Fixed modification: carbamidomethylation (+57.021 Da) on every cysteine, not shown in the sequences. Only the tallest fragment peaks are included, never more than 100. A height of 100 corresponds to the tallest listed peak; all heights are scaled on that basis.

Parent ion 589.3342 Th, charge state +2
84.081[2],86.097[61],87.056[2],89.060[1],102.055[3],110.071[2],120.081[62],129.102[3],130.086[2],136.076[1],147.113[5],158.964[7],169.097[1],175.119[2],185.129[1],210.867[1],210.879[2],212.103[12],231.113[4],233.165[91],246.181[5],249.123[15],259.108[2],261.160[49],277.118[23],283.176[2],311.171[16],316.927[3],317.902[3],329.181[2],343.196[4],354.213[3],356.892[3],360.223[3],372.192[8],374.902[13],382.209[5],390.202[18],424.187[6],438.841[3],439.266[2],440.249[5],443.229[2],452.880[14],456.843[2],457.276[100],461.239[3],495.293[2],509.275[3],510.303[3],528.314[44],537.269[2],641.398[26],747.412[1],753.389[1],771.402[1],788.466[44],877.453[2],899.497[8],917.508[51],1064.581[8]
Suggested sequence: LFEFLAPNVK
Posterior probability: 0.99
Modifications: none
Mass error: -0.4 ppm
Explained intensity: 90%
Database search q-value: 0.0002
Protein match: ABC transporter ATP-binding protein (NCAV_1275, A0A2K5AS24)
Location: 38-47
Species: Candidatus Nitrosocaldus
Observed mass: 1176.654 Da
Stretches of unproven order: none
Labelled peaks: K-NH3 immonium at 84.081, L/I immonium at 86.097, N immonium at 87.056, E immonium at 102.055, F immonium at 120.081, y1-H2O at 129.102, y1-NH3 at 130.086, y1 at 147.113, internal AP at 169.097, internal LA at 185.129, internal PN at 212.103, a2 at 233.165, y2 at 246.181, internal FE-CO at 249.123, internal FE-H2O at 259.108, b2 at 261.160, internal FE at 277.118, internal PNV at 311.171, y3-NH3 at 343.196, y3 at 360.223, b3-H2O at 372.192, internal APNV at 382.209, b3 at 390.202, internal FEF at 424.187, y4-H2O at 439.266, y4-NH3 at 440.249, y4 at 457.276, internal EFLA at 461.239, a4 at 509.275, y5 at 528.314, b4 at 537.269, y6 at 641.398, y7 at 788.466, y8-H2O at 899.497, y8 at 917.508, y9 at 1064.581

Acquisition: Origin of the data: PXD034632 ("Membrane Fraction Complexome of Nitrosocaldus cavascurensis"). The origin of the sample is Candidatus Nitrosocaldus cavascurensis. The sample: material: cell membrane fraction; medium: freshwater medium with 1 mM ammonium chloride and 1 mM pyruvate; setting: bioreactor batch culture at 68 °C, pH 7.0; extract: n-dodecyl-beta-D-maltoside solubilized membrane proteins, blue-native PAGE gel bands. Proteins were proteolysed with trypsin. The instrument used was Q Exactive HF. Fragment m/z values are singly charged equivalents where a charge could be assigned, and as recorded otherwise.